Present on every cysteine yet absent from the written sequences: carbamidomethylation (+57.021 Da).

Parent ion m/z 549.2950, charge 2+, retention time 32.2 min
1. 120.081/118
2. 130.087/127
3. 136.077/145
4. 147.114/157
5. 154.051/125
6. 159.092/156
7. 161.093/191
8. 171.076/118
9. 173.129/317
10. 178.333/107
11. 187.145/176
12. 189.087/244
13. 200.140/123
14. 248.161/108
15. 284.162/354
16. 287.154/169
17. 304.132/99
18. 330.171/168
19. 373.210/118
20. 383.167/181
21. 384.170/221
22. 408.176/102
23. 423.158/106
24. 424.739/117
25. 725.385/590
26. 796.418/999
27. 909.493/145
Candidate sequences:
* TSIAGGYTVTK (99%)
Mods: none | Species: Aspergillus oryzae | Precursor neutral mass: 1096.575 Da | Specificity: one end was not made by the enzyme | Stretches of unproven order: T1-S2, G5-V9
Annotation:
m/z 130.09: y1-NH3
m/z 136.08: Imm-Y
m/z 147.11: y1
m/z 161.09: a2
m/z 171.08: b2-H2O
m/z 189.09: b2
m/z 248.16: y2
m/z 284.16: b3-H2O
m/z 373.21: b4
m/z 725.39: y7
m/z 796.42: y8
m/z 909.49: y9

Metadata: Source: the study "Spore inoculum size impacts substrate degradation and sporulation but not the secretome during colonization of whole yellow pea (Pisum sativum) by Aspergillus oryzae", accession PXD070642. The study covers Lathyrus oleraceus and Aspergillus oryzae RIB40. The sample: material: aqueous extract of colonized pea; time: 7 days; medium: whole yellow pea (solid-state fermentation). The digesting enzyme was trypsin. Acquisition instrument: Orbitrap Exploris 480.